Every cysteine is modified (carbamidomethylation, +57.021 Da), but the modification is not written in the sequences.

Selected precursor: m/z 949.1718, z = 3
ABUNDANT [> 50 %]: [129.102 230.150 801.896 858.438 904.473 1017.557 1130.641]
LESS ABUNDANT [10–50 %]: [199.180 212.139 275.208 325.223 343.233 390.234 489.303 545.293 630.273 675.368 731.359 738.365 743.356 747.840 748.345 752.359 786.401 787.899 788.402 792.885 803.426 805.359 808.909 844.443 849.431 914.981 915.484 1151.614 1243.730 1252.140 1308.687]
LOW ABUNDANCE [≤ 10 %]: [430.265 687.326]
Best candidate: VLQCTTVIANVRECATLIESIMVPK (low, 55%); else none of these (low, 45%)
Marked peaks: y3 343.233, y7 803.426, y10 1130.641, b8 915.484, b15++ 858.438, b22++ 1252.140, y1-H2O 129.102, y3-H2O 325.223, y7-NH3 786.401, y23-NH3++ 1308.687, b15-H2O++ 849.431

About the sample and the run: The proteins underwent trypsin digestion. MS used: Orbitrap Fusion.